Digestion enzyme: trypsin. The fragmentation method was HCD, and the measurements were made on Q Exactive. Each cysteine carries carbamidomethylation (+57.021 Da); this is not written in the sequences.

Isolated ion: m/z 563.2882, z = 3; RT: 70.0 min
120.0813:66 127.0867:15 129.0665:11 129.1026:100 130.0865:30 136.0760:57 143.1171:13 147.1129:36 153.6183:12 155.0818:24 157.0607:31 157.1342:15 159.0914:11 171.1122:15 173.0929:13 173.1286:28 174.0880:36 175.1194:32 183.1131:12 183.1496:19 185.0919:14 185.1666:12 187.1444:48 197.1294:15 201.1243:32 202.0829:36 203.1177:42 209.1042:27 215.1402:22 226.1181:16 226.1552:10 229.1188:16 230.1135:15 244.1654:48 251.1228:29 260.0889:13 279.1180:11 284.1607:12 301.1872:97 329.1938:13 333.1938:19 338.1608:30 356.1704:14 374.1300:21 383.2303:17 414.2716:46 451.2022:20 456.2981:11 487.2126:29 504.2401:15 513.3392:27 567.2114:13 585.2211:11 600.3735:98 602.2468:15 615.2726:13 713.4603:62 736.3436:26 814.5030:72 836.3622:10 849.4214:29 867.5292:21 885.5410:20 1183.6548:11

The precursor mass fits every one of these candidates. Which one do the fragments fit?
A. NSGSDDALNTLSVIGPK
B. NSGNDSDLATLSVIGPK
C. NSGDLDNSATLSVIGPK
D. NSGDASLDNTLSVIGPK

The peptide is NSGDLDNSATLSVIGPK (C).

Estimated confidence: secure, 99%
Fragment annotation:
mz,ion
127.0867,int GP-CO
129.1026,y1-H2O
130.0865,y1-NH3
143.1171,int IG-CO
147.1129,y1
155.0818,int GP
171.1122,int IG
173.0929,int AT
173.1286,int LS-CO
174.0880,a2
183.1131,int LS-H2O
187.1444,int TL-CO
197.1294,int TL-H2O
201.1243,int LS
202.0829,b2
215.1402,int TL
226.1552,y2-H2O
229.1188,int DL
244.1654,y2
260.0889,int SGD
284.1607,y3-NH3
301.1872,y3
374.1300,b4
414.2716,y4
487.2126,b5
513.3392,y5
585.2211,b6-NH3
600.3735,y6
602.2468,b6
713.4603,y7
814.5030,y8
867.5292,y9-H2O
885.5410,y9